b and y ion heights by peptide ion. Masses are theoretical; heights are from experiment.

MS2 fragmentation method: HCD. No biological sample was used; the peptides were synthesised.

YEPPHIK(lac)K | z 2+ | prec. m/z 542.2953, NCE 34
mz=147.113 | intensity=152 | ion=y(1)
mz=293.113 | intensity=233 | ion=b(2)
mz=299.190 | intensity=168 | ion=y(4)++
mz=347.229 | intensity=182 | ion=y(2)
mz=347.716 | intensity=321 | ion=y(5)++
mz=396.242 | intensity=999 | ion=y(6)++
mz=460.313 | intensity=138 | ion=y(3)
mz=597.372 | intensity=256 | ion=y(4)
mz=694.425 | intensity=398 | ion=y(5)
mz=791.477 | intensity=909 | ion=y(6)

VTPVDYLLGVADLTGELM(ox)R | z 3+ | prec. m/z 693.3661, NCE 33
mz=175.119 | intensity=181 | ion=y(1)
mz=201.123 | intensity=494 | ion=b(2)
mz=298.176 | intensity=44 | ion=b(3)
mz=322.154 | intensity=76 | ion=y(2)
mz=361.679 | intensity=59 | ion=y(6)++
mz=397.245 | intensity=28 | ion=b(4)
mz=418.221 | intensity=22 | ion=y(7)++
mz=435.238 | intensity=163 | ion=y(3)
mz=512.271 | intensity=22 | ion=b(5)
mz=564.281 | intensity=145 | ion=y(4)
mz=589.298 | intensity=134 | ion=y(11)++
mz=621.302 | intensity=999 | ion=y(5)
mz=675.335 | intensity=80 | ion=b(6)
mz=702.382 | intensity=80 | ion=y(13)++
mz=722.350 | intensity=945 | ion=y(6)
mz=788.419 | intensity=129 | ion=b(7)
mz=835.434 | intensity=234 | ion=y(7)
mz=901.503 | intensity=59 | ion=b(8)
mz=939.487 | intensity=63 | ion=y(17)++
mz=950.461 | intensity=434 | ion=y(8)
mz=958.524 | intensity=323 | ion=b(9)
mz=1021.498 | intensity=392 | ion=y(9)
mz=1057.593 | intensity=61 | ion=b(10)
mz=1120.567 | intensity=47 | ion=y(10)
mz=1128.630 | intensity=14 | ion=b(11)
mz=1177.588 | intensity=233 | ion=y(11)
mz=1243.657 | intensity=20 | ion=b(12)
mz=1290.672 | intensity=88 | ion=y(12)
mz=1403.756 | intensity=24 | ion=y(13)
mz=1681.847 | intensity=14 | ion=y(15)

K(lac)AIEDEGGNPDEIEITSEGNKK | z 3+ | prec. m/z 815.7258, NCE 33
mz=147.113 | intensity=194 | ion=y(1)
mz=272.160 | intensity=939 | ion=b(2)
mz=275.208 | intensity=115 | ion=y(2)
mz=385.245 | intensity=881 | ion=b(3)
mz=389.251 | intensity=75 | ion=y(3)
mz=446.272 | intensity=291 | ion=y(4)
mz=503.264 | intensity=63 | ion=y(9)++
mz=514.287 | intensity=110 | ion=b(4)
mz=575.315 | intensity=128 | ion=y(5)
mz=629.314 | intensity=121 | ion=b(5)
mz=662.347 | intensity=409 | ion=y(6)
mz=730.367 | intensity=392 | ion=y(13)++
mz=763.394 | intensity=999 | ion=y(7)
mz=787.389 | intensity=367 | ion=y(14)++
mz=844.410 | intensity=187 | ion=y(16)++
mz=872.400 | intensity=102 | ion=b(8)
mz=876.479 | intensity=554 | ion=y(8)
mz=908.932 | intensity=53 | ion=y(17)++
mz=966.445 | intensity=72 | ion=y(18)++
mz=986.443 | intensity=371 | ion=b(9)
mz=1005.521 | intensity=967 | ion=y(9)
mz=1030.966 | intensity=84 | ion=y(19)++
mz=1087.508 | intensity=137 | ion=y(20)++
mz=1118.605 | intensity=451 | ion=y(10)
mz=1123.027 | intensity=95 | ion=y(21)++
mz=1198.522 | intensity=72 | ion=b(11)
mz=1247.648 | intensity=202 | ion=y(11)
mz=1327.565 | intensity=108 | ion=b(12)
mz=1362.675 | intensity=139 | ion=y(12)
mz=1459.728 | intensity=669 | ion=y(13)

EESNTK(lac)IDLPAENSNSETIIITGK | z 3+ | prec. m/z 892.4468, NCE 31
mz=147.113 | intensity=269 | ion=y(1)
mz=204.134 | intensity=641 | ion=y(2)
mz=259.092 | intensity=222 | ion=b(2)
mz=305.182 | intensity=999 | ion=y(3)
mz=346.124 | intensity=10 | ion=b(3)
mz=418.266 | intensity=650 | ion=y(4)
mz=460.167 | intensity=26 | ion=b(4)
mz=495.225 | intensity=106 | ion=b(8)++
mz=531.350 | intensity=424 | ion=y(5)
mz=561.215 | intensity=70 | ion=b(5)
mz=644.434 | intensity=60 | ion=y(6)
mz=703.362 | intensity=105 | ion=y(13)++
mz=745.482 | intensity=132 | ion=y(7)
mz=757.354 | intensity=88 | ion=b(13)++
mz=761.331 | intensity=125 | ion=b(6)
mz=787.407 | intensity=822 | ion=y(15)++
mz=874.415 | intensity=172 | ion=b(7)
mz=874.524 | intensity=318 | ion=y(8)
mz=901.463 | intensity=72 | ion=y(17)++
mz=961.556 | intensity=398 | ion=y(9)
mz=989.442 | intensity=220 | ion=b(8)
mz=1016.453 | intensity=44 | ion=b(18)++
mz=1075.599 | intensity=210 | ion=y(10)
mz=1102.526 | intensity=315 | ion=b(9)
mz=1162.631 | intensity=329 | ion=y(11)
mz=1276.674 | intensity=74 | ion=y(12)
mz=1405.717 | intensity=115 | ion=y(13)

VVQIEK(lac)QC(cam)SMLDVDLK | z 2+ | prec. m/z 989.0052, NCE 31
mz=147.113 | intensity=247 | ion=y(1)
mz=199.144 | intensity=398 | ion=b(2)
mz=260.197 | intensity=359 | ion=y(2)
mz=327.203 | intensity=999 | ion=b(3)
mz=375.224 | intensity=483 | ion=y(3)
mz=440.287 | intensity=93 | ion=b(4)
mz=474.292 | intensity=258 | ion=y(4)
mz=540.757 | intensity=30 | ion=y(9)++
mz=569.329 | intensity=56 | ion=b(5)
mz=572.787 | intensity=16 | ion=b(9)++
mz=589.319 | intensity=267 | ion=y(5)
mz=702.403 | intensity=105 | ion=y(6)
mz=704.844 | intensity=40 | ion=y(11)++
mz=769.445 | intensity=41 | ion=b(6)
mz=825.907 | intensity=13 | ion=y(13)++
mz=833.444 | intensity=82 | ion=y(7)
mz=889.937 | intensity=32 | ion=y(14)++
mz=897.504 | intensity=60 | ion=b(7)
mz=920.476 | intensity=117 | ion=y(8)
mz=1057.535 | intensity=7 | ion=b(8)
mz=1144.567 | intensity=4 | ion=b(9)
mz=1388.691 | intensity=4 | ion=b(11)
mz=1408.681 | intensity=5 | ion=y(11)

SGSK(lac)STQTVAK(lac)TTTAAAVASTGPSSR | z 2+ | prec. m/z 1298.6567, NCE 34
mz=175.119 | intensity=122 | ion=y(1)
mz=262.151 | intensity=75 | ion=y(2)
mz=432.209 | intensity=168 | ion=b(4)
mz=446.236 | intensity=139 | ion=y(4)
mz=503.257 | intensity=359 | ion=y(5)
mz=519.241 | intensity=94 | ion=b(5)
mz=604.305 | intensity=231 | ion=y(6)
mz=620.289 | intensity=46 | ion=b(6)
mz=691.337 | intensity=438 | ion=y(7)
mz=748.347 | intensity=72 | ion=b(7)
mz=762.374 | intensity=787 | ion=y(8)
mz=849.395 | intensity=111 | ion=b(8)
mz=861.442 | intensity=367 | ion=y(9)
mz=932.480 | intensity=438 | ion=y(10)
mz=948.463 | intensity=74 | ion=b(9)
mz=1003.517 | intensity=489 | ion=y(11)
mz=1019.500 | intensity=75 | ion=b(10)
mz=1074.554 | intensity=434 | ion=y(12)
mz=1175.601 | intensity=385 | ion=y(13)
mz=1219.616 | intensity=52 | ion=b(11)
mz=1276.649 | intensity=539 | ion=y(14)
mz=1377.697 | intensity=961 | ion=y(15)
mz=1577.813 | intensity=563 | ion=y(16)
mz=1648.850 | intensity=999 | ion=y(17)
mz=1747.918 | intensity=280 | ion=y(18)
mz=1848.966 | intensity=221 | ion=y(19)
mz=1977.025 | intensity=64 | ion=y(20)

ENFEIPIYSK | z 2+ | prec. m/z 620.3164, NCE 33
mz=147.113 | intensity=215 | ion=y(1)
mz=234.145 | intensity=169 | ion=y(2)
mz=244.093 | intensity=211 | ion=b(2)
mz=304.176 | intensity=24 | ion=y(5)++
mz=391.161 | intensity=65 | ion=b(3)
mz=397.208 | intensity=447 | ion=y(3)
mz=510.292 | intensity=36 | ion=y(4)
mz=520.204 | intensity=23 | ion=b(4)
mz=607.345 | intensity=999 | ion=y(5)
mz=720.429 | intensity=268 | ion=y(6)
mz=730.341 | intensity=25 | ion=b(6)
mz=843.425 | intensity=22 | ion=b(7)
mz=849.472 | intensity=160 | ion=y(7)
mz=996.540 | intensity=98 | ion=y(8)

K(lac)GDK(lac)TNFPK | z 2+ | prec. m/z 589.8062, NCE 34
mz=147.113 | intensity=192 | ion=y(1)
mz=244.166 | intensity=875 | ion=y(2)
mz=258.145 | intensity=110 | ion=b(2)
mz=373.172 | intensity=289 | ion=b(3)
mz=391.234 | intensity=145 | ion=y(3)
mz=505.277 | intensity=93 | ion=y(4)
mz=573.288 | intensity=999 | ion=b(4)
mz=606.325 | intensity=194 | ion=y(5)
mz=788.378 | intensity=66 | ion=b(6)
mz=806.441 | intensity=256 | ion=y(6)
mz=921.468 | intensity=223 | ion=y(7)
mz=935.447 | intensity=93 | ion=b(7)
mz=978.489 | intensity=550 | ion=y(8)

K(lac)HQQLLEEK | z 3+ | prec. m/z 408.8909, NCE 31
mz=147.113 | intensity=787 | ion=y(1)
mz=169.595 | intensity=2 | ion=b(2)++
mz=203.103 | intensity=34 | ion=y(3)++
mz=233.624 | intensity=156 | ion=b(3)++
mz=259.645 | intensity=87 | ion=y(4)++
mz=276.155 | intensity=624 | ion=y(2)
mz=297.653 | intensity=398 | ion=b(4)++
mz=316.187 | intensity=9 | ion=y(5)++
mz=338.182 | intensity=811 | ion=b(2)
mz=354.195 | intensity=65 | ion=b(5)++
mz=405.198 | intensity=354 | ion=y(3)
mz=410.737 | intensity=4 | ion=b(6)++
mz=466.241 | intensity=348 | ion=b(3)
mz=475.259 | intensity=24 | ion=b(7)++
mz=512.775 | intensity=75 | ion=y(8)++
mz=518.282 | intensity=999 | ion=y(4)
mz=539.780 | intensity=15 | ion=b(8)++
mz=594.299 | intensity=799 | ion=b(4)
mz=631.366 | intensity=235 | ion=y(5)
mz=707.383 | intensity=192 | ion=b(5)
mz=759.425 | intensity=9 | ion=y(6)
mz=820.468 | intensity=21 | ion=b(6)

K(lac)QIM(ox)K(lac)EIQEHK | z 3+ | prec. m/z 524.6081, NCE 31
mz=147.113 | intensity=630 | ion=y(1)
mz=207.111 | intensity=28 | ion=y(3)++
mz=271.140 | intensity=51 | ion=y(4)++
mz=284.172 | intensity=497 | ion=y(2)
mz=295.154 | intensity=99 | ion=b(4)++
mz=327.682 | intensity=110 | ion=y(5)++
mz=329.182 | intensity=607 | ion=b(2)
mz=413.214 | intensity=176 | ion=y(3)
mz=442.266 | intensity=626 | ion=b(3)
mz=459.734 | intensity=99 | ion=b(6)++
mz=492.261 | intensity=136 | ion=y(7)++
mz=541.273 | intensity=414 | ion=y(4)
mz=565.779 | intensity=166 | ion=y(8)++
mz=580.305 | intensity=26 | ion=b(8)++
mz=589.301 | intensity=518 | ion=b(4)
mz=622.321 | intensity=297 | ion=y(9)++
mz=654.357 | intensity=999 | ion=y(5)
mz=686.350 | intensity=24 | ion=y(10)++
mz=783.400 | intensity=460 | ion=y(6)
mz=789.417 | intensity=218 | ion=b(5)
mz=918.460 | intensity=88 | ion=b(6)
mz=983.516 | intensity=170 | ion=y(7)
mz=1031.544 | intensity=16 | ion=b(7)
mz=1130.551 | intensity=10 | ion=y(8)
mz=1159.603 | intensity=27 | ion=b(8)

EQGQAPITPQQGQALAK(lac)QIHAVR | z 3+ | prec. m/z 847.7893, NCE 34
mz=175.119 | intensity=388 | ion=y(1)
mz=258.108 | intensity=179 | ion=b(2)
mz=274.187 | intensity=107 | ion=y(2)
mz=315.130 | intensity=44 | ion=b(3)
mz=345.224 | intensity=235 | ion=y(3)
mz=443.188 | intensity=71 | ion=b(4)
mz=462.275 | intensity=41 | ion=y(7)++
mz=482.283 | intensity=468 | ion=y(4)
mz=497.793 | intensity=29 | ion=y(8)++
mz=514.226 | intensity=135 | ion=b(5)
mz=554.335 | intensity=43 | ion=y(9)++
mz=595.367 | intensity=182 | ion=y(5)
mz=723.426 | intensity=244 | ion=y(6)
mz=724.362 | intensity=40 | ion=b(7)
mz=746.423 | intensity=68 | ion=y(13)++
mz=825.410 | intensity=60 | ion=b(8)
mz=858.979 | intensity=999 | ion=y(15)++
mz=909.503 | intensity=404 | ion=y(16)++
mz=923.542 | intensity=298 | ion=y(7)
mz=994.579 | intensity=463 | ion=y(8)
mz=1014.571 | intensity=417 | ion=y(18)++
mz=1030.542 | intensity=49 | ion=b(19)++
mz=1050.090 | intensity=127 | ion=y(19)++
mz=1107.663 | intensity=339 | ion=y(9)
mz=1178.700 | intensity=340 | ion=y(10)
mz=1306.759 | intensity=126 | ion=y(11)
mz=1363.781 | intensity=534 | ion=y(12)
mz=1491.839 | intensity=238 | ion=y(13)
mz=1619.898 | intensity=50 | ion=y(14)
mz=1716.950 | intensity=397 | ion=y(15)

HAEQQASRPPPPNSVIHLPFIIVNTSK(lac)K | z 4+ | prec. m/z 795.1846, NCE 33
mz=147.113 | intensity=77 | ion=y(1)
mz=209.103 | intensity=202 | ion=b(2)
mz=338.146 | intensity=40 | ion=b(3)
mz=347.229 | intensity=77 | ion=y(2)
mz=400.535 | intensity=28 | ion=b(11)+++
mz=434.261 | intensity=36 | ion=y(3)
mz=454.720 | intensity=124 | ion=b(8)++
mz=466.204 | intensity=30 | ion=b(4)
mz=470.901 | intensity=29 | ion=b(13)+++
mz=499.911 | intensity=64 | ion=b(14)+++
mz=535.309 | intensity=65 | ion=y(4)
mz=570.629 | intensity=21 | ion=b(16)+++
mz=594.263 | intensity=29 | ion=b(5)
mz=600.299 | intensity=36 | ion=b(11)++
mz=609.858 | intensity=79 | ion=y(10)++
mz=616.315 | intensity=440 | ion=b(17)+++
mz=649.352 | intensity=151 | ion=y(5)
mz=654.010 | intensity=155 | ion=b(18)+++
mz=705.847 | intensity=89 | ion=b(13)++
mz=735.383 | intensity=72 | ion=b(20)+++
mz=748.420 | intensity=188 | ion=y(6)
mz=749.363 | intensity=311 | ion=b(14)++
mz=773.078 | intensity=45 | ion=b(21)+++
mz=798.898 | intensity=700 | ion=b(15)++
mz=810.773 | intensity=38 | ion=b(22)+++
mz=855.440 | intensity=999 | ion=b(16)++
mz=861.504 | intensity=208 | ion=y(7)
mz=881.810 | intensity=38 | ion=b(24)+++
mz=908.433 | intensity=136 | ion=b(8)
mz=923.969 | intensity=185 | ion=b(17)++
mz=974.588 | intensity=130 | ion=y(8)
mz=980.511 | intensity=99 | ion=b(18)++
mz=1121.656 | intensity=95 | ion=y(9)
mz=1218.709 | intensity=913 | ion=y(10)
mz=1331.793 | intensity=86 | ion=y(11)
mz=1468.852 | intensity=40 | ion=y(12)

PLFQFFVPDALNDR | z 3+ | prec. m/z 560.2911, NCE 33
mz=175.119 | intensity=261 | ion=y(1)
mz=211.144 | intensity=127 | ion=b(2)
mz=358.213 | intensity=140 | ion=b(3)
mz=400.698 | intensity=424 | ion=y(7)++
mz=404.189 | intensity=129 | ion=y(3)
mz=486.271 | intensity=204 | ion=b(4)
mz=517.273 | intensity=100 | ion=y(4)
mz=588.310 | intensity=633 | ion=y(5)
mz=633.340 | intensity=347 | ion=b(5)
mz=703.337 | intensity=445 | ion=y(6)
mz=780.408 | intensity=91 | ion=b(6)
mz=800.390 | intensity=999 | ion=y(7)